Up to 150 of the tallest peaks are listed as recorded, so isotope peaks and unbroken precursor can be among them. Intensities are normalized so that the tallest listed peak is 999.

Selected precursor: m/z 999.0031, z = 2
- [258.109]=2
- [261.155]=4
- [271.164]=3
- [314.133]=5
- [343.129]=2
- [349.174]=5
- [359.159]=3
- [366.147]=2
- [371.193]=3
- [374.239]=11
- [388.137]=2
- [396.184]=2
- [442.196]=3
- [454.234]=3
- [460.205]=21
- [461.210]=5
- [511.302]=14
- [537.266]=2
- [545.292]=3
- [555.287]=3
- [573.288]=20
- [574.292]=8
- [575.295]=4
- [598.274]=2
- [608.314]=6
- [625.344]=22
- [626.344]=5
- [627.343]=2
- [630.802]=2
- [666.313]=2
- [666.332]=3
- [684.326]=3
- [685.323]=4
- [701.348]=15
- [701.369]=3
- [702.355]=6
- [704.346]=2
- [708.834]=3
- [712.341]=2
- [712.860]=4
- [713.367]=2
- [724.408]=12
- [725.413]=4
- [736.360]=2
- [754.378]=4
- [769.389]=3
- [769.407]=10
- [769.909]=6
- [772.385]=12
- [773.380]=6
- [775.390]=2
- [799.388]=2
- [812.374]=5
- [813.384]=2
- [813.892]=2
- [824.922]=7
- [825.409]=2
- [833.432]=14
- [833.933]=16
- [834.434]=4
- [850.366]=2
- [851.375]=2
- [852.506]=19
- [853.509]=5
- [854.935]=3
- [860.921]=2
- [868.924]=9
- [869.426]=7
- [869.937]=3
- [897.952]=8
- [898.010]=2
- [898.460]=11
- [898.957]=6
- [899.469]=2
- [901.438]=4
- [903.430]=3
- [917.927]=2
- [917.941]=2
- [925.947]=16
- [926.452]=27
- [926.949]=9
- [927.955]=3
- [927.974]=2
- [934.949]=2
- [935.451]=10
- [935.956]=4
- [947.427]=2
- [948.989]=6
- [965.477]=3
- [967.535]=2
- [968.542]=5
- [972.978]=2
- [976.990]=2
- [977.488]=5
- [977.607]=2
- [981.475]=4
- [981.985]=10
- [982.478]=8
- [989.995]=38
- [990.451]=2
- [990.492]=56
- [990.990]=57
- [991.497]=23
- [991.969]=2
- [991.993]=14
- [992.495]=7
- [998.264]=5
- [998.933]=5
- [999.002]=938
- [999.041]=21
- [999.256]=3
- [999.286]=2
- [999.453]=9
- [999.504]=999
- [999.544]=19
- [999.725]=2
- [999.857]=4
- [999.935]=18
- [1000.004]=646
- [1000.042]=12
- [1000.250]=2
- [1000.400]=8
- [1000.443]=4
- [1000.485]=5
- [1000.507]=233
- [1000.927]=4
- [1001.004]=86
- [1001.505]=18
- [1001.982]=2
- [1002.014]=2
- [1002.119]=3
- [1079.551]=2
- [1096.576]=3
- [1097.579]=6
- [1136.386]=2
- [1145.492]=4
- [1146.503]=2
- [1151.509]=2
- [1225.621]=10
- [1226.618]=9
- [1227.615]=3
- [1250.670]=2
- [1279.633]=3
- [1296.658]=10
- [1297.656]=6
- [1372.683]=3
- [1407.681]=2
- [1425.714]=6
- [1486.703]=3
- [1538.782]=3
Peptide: TTEQLQAEEDKVNHLNK, very high
Modifications: none
Elemental formula: C83H137N25O32
Theoretical neutral mass: 1995.9861 Da
Precursor error: +2.8 ppm
Intensity explained: 40%
Cleavages seen: 15 of 16
Annotated peaks: 258.109 is internal-EQ | 261.155 is y2 | 314.133 is b3-H2O | 359.159 is internal-TEQ | 371.193 is internal-EQL | 374.239 is y3 | 442.196 is b4-H2O | 460.205 is b4 | 461.210 is b4 isotope | 511.302 is y4 | 545.292 is a5 | 573.288 is b5 | 574.292 is b5 isotope | 575.295 is b5 2nd isotope | 608.314 is y5-NH3 | 625.344 is y5 | 626.344 is y5 isotope | 627.343 is y5 2nd isotope | 684.326 is b6-NH3 | 701.348 is b6 | 702.355 is b6 isotope | 704.346 is y12-NH3 2+ | 712.860 is y12 2+ | 713.367 is y12 2+ isotope | 724.408 is y6 | 725.413 is y6 isotope | 754.378 is b7-H2O | 769.407 is y13 2+ | 769.909 is y13 2+ isotope | 772.385 is b7 | 824.922 is y14-NH3 2+ | 833.432 is y14 2+ | 833.933 is y14 2+ isotope | 834.434 is y14 2+ 2nd isotope | 852.506 is y7 | 853.509 is y7 isotope | 868.924 is b15 2+ | 869.426 is b15 2+ isotope | 897.952 is y15 2+ | 898.460 is y15 2+ isotope | 898.957 is y15 2+ 2nd isotope | 925.947 is b16 2+ | 926.452 is b16 2+ isotope | 926.949 is b16 2+ 2nd isotope | 967.535 is y8 | 989.995 is p-H2O 2+ | 990.492 is p-NH3 2+ | 990.990 is p-NH3 2+ isotope | 991.497 is p-NH3 2+ 2nd isotope | 991.993 is p-NH3 2+ 3rd isotope | 999.002 is p 2+ | 1079.551 is y9-NH3 | 1096.576 is y9 | 1145.492 is b10 | 1146.503 is b10 isotope | 1225.621 is y10 | 1226.618 is y10 isotope | 1227.615 is y10 2nd isotope | 1279.633 is y11-NH3 | 1296.658 is y11 | 1297.656 is y11 isotope | 1407.681 is y12-NH3 | 1486.703 is b13

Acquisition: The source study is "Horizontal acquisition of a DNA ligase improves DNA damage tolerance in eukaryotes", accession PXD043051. Biological source: Adineta vaga. Conditions of this sample: material: whole animal soluble protein extract. The peptides result from digestion with trypsin. The spectra were recorded on timsTOF Pro.